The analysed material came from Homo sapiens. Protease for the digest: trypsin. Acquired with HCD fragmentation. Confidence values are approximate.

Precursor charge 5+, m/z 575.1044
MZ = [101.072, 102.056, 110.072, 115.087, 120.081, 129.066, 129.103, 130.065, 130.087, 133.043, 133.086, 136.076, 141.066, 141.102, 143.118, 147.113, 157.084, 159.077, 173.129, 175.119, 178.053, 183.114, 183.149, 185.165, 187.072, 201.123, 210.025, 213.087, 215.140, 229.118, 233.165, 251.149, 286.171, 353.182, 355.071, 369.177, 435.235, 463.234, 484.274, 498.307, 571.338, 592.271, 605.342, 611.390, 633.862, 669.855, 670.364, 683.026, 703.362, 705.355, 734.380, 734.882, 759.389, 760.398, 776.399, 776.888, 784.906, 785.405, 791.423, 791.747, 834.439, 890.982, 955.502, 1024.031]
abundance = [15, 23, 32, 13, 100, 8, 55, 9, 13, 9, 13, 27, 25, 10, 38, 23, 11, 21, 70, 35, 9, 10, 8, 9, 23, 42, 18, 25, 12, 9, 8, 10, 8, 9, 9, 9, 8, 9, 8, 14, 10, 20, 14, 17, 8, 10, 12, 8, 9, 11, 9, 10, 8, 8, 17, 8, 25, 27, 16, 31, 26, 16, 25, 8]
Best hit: ADLSIPDLHEIVTEELEERHEKLR
ID confidence: very high, 99%
Chemical formula: C124H203N35O43; Precursor error: +2.9 ppm; Explained intensity: 34%; Cleavages seen: 13 of 23; Residues the ladder does not order: A1-D2, L3-I5, P6-L8, L16-E17, E18-H20, E21-L23
Labelled peaks: immonium E 102.056 | immonium H 110.072 | a2+ 159.077 | y1+ 175.119 | b2+ 187.072 | b4-H2O+ 369.177 | y7++ 484.274 | internal PDLHE 592.271 | y9++ 605.342 | y10++ 669.855 | y16+++ 683.026 | internal PDLHEI 705.355 | y11++ 734.380 | y11++ M+1 734.882 | b20+++ 776.399 | y12++ 784.906 | y12++ M+1 785.405 | y19+++ 791.423 | y13++ 834.439 | y14++ 890.982 | y15++ 955.502 | y16++ 1024.031